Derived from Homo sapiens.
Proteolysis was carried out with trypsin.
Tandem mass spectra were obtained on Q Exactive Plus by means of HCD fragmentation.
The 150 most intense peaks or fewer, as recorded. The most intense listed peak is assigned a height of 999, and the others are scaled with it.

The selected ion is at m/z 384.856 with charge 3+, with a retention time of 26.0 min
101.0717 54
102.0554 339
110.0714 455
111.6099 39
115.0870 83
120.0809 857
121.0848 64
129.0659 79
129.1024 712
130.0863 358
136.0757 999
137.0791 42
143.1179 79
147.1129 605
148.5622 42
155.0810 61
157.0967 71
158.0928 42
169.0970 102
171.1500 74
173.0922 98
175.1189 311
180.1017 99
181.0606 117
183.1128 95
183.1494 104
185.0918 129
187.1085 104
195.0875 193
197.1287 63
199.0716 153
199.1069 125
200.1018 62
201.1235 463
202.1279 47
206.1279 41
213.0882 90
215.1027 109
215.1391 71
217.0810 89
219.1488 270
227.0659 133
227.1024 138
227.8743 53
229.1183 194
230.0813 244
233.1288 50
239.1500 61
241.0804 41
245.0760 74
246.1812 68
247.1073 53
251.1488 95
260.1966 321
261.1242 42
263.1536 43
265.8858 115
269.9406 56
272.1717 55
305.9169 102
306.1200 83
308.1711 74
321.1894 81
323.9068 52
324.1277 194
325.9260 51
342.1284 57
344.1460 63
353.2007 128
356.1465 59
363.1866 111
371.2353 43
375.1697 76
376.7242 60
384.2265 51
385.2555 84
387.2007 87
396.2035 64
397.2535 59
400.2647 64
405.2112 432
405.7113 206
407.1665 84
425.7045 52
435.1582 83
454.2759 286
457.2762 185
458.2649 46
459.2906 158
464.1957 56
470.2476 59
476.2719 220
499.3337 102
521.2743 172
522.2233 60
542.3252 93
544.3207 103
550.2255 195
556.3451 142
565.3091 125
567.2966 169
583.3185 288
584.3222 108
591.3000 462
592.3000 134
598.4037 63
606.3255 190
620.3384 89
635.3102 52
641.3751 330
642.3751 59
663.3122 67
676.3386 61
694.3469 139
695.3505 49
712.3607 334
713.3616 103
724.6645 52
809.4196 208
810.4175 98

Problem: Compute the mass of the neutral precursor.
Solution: 1151.546 Da, obtained as 3 × (m/z − 1.00728).

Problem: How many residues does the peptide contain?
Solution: Number of residues: 10.

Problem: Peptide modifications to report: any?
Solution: No.

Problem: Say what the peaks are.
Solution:
ion	m/z
y(1) +K	147.1129
y(2) +L	260.1966
y(3) +H	397.2535
y(4) +G	454.2759
y(5) +E	583.3185
y(6) +E	712.3607
y(7) +P	809.4196
y(7)++	405.2112
b(2) +VE	229.1183
b(3) +D	344.1460
y(1)-H2O	129.1024
y(1)-NH3	130.0863
y(5)-H2O	565.3091
y(6)-H2O	694.3469
y(7)-H2O++	396.2035
a(2)	201.1235
EGH-H2O internal	306.1200
GHL internal	308.1711
EGH internal	324.1277
EDP internal	342.1284
PEE internal	356.1465
PEEGH internal	550.2255
PEEGHL internal	663.3122
immonium E	102.0554
immonium H	110.0714
a(2) iso1	202.1279
y(7)++ iso1	405.7113
y(5) iso1	584.3222
y(6)-H2O iso1	695.3505
y(6) iso1	713.3616
y(7) iso1	810.4175

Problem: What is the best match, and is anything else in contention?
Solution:
1. VEDPEEGHLK, probability 0.99